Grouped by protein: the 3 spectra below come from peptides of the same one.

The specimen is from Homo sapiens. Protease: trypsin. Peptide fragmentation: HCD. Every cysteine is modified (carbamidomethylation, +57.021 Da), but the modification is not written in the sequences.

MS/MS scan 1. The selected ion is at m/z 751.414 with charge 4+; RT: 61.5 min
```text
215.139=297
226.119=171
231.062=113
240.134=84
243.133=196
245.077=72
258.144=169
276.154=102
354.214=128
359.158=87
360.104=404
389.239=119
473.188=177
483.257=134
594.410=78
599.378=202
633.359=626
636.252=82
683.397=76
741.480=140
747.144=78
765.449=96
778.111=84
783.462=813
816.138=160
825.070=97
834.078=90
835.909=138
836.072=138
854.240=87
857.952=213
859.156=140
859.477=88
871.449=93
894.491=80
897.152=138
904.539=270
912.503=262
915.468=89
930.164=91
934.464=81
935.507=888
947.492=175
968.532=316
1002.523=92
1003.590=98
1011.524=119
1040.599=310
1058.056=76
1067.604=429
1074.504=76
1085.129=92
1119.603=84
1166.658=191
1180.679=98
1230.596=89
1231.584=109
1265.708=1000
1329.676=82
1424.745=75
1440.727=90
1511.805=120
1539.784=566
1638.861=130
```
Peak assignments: 215.139 internal EI-28, 226.119 internal PQ, 231.062 internal DD, 243.133 internal EI, 245.077 internal DE, 258.144 y2-18, 276.154 y2, 354.214 internal PQK, 360.104 internal DDE, 389.239 y3, 473.188 internal DDEI, 483.257 internal PQKE, 599.378 y5, 633.359 y11^2, 747.144 precursor-17^4, 765.449 y7-18, 778.111 y19^3, 783.462 y7, 894.491 y8-18, 897.152 y22^3, 912.503 y8, 935.507 y23^3, 968.532 y24^3, 1003.590 y17^2, 1040.599 y9, 1085.129 y18^2, 1166.658 y19^2, 1265.708 y11, 1638.861 b13
Candidate peptides:
1. VVDDEIYYFRKPIVPQKEPSPLLEK - very high, 99%

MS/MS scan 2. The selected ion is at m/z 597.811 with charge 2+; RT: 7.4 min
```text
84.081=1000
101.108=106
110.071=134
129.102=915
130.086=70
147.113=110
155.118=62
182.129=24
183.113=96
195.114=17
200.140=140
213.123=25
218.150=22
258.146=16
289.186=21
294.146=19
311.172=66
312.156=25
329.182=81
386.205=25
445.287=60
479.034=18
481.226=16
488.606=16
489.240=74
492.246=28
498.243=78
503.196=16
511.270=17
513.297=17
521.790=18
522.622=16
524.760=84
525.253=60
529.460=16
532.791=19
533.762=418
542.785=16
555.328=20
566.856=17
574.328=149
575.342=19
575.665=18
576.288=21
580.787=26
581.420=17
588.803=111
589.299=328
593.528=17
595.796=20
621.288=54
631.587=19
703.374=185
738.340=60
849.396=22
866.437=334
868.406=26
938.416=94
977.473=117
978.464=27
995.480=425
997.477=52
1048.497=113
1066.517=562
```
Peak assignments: 84.081 imm K-17, 101.108 a1, 129.102 y1-18, 130.086 y1-17, 147.113 y1, 182.129 b2-18, 183.113 b2-17, 200.140 b2, 218.150 y2, 289.186 y3, 311.172 b3-18, 312.156 b3-17, 329.182 b3, 445.287 y4, 489.240 b8^2, 492.246 b4, 498.243 y8^2, 524.760 b9^2, 525.253 y9-17^2, 533.762 y9^2, 574.328 y5, 588.803 precursor-18^2, 589.299 precursor-17^2, 621.288 b5, 703.374 y6, 866.437 y7, 977.473 b8, 995.480 y8, 1048.497 b9, 1066.517 y9
Candidate peptides:
1. KAEYEERAAK - very high, 99%

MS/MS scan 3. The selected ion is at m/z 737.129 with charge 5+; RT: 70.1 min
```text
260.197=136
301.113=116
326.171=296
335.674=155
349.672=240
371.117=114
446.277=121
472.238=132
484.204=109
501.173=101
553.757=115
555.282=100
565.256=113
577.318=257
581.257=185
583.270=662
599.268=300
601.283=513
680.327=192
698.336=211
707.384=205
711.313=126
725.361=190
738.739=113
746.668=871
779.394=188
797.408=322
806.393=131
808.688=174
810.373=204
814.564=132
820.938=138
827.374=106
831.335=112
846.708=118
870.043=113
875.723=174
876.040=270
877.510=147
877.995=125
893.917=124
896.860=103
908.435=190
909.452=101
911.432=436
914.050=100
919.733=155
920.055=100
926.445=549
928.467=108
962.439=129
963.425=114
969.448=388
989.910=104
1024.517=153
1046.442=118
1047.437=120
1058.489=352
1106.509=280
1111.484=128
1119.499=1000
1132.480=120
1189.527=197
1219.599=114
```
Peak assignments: 260.197 y2, 301.113 internal NGE, 326.171 internal PVE, 349.672 b6^2, 446.277 y3, 472.238 internal KEDV, 484.204 b4-18, 553.757 y8^2, 577.318 y4, 583.270 b5-18, 601.283 b5, 680.327 b6-18, 698.336 b6, 746.668 y17^3, 779.394 b7-18, 797.408 b7, 806.393 y6, 808.688 y19^3, 846.708 y20^3, 875.723 y21^3, 893.917 y13^2, 908.435 b8-18, 926.445 b8, 962.439 y14^2, 969.448 y7, 1106.509 y8, 1119.499 y17^2, 1219.599 y9
Candidate peptides:
1. EKEDVPVEMSNGEPGCHYFEQLHYNDMWLK - very high, 99%

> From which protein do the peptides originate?
Protein polybromo-1 (PBRM1, Q86U86).